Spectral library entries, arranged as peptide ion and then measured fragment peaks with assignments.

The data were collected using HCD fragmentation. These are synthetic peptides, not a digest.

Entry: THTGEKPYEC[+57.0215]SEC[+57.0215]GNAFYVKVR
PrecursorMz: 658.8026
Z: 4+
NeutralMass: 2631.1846
mz: [120.081,129.102,136.076,147.113,147.416,147.427,175.119,195.088,211.118,221.128,222.087,239.114,249.123,249.160,274.187,277.154,331.196,332.710,340.160,402.282,406.244,441.763,498.786,501.349,510.769,520.754,522.246,526.225,527.295,559.295,569.556,572.776,593.261,594.832,600.318,602.240,607.313,607.909,608.828,629.291,629.537,632.288,633.541,633.792,636.336,637.310,640.814,643.298,643.546,643.798,644.367,645.543,645.992,646.632,647.554,647.801,648.048,649.805,650.043,650.294,652.316,653.955,654.300,654.550,664.413,701.289,710.297,715.349,718.808,739.348,746.010,747.864,765.017,765.351,781.304,790.312,792.696,795.364,798.699,802.372,811.482,816.914,818.822,829.898,830.921,838.391,859.887,862.356,862.914,866.840,875.845,882.519,895.928,902.356,911.360,939.443,984.896,989.938,1020.520,1040.487]
intensity: [7,5,4,2,1,1,2,3,1,2,2,20,2,2,2,2,2,2,2,3,4,2,1,8,5,1,2,2,1,5,2,4,1,2,2,2,2,7,10,3,2,2,9,8,4,1,1,2,3,2,1,2,1,1,1,4,3,6,5,5,6,1,71,100,16,2,3,3,1,1,2,1,9,13,1,2,4,5,41,1,6,1,2,1,1,3,2,2,4,2,7,2,2,2,14,1,2,6,3,5]
ann: ["imm F",null,"imm Y",null,null,null,"y1+",null,"a2+",null,null,"b2+",null,null,"y2+",null,null,"y5++","b3+","y3+","y6++","y7++","y8++","y4+",null,null,"b9++","b5+","y9++",null,null,null,null,null,null,null,"y10++","b16+++",null,null,null,null,"y21++++","y21++++ isotope",null,null,null,null,null,null,null,null,null,null,null,null,null,null,null,null,null,null,"parent-H2O++++","parent-NH3++++","y5+","b12-H2O++","b12++","y12++",null,null,"y18+++",null,"y19+++","y19+++ isotope","b13-H2O++","b13++",null,"y13++","y20+++",null,"y6+",null,"b14++",null,null,null,"y14++",null,null,"b15-H2O++","b15++","y7+",null,"b16-H2O++","b16++",null,"b17++","y16++",null,null]
ID confidence: 99%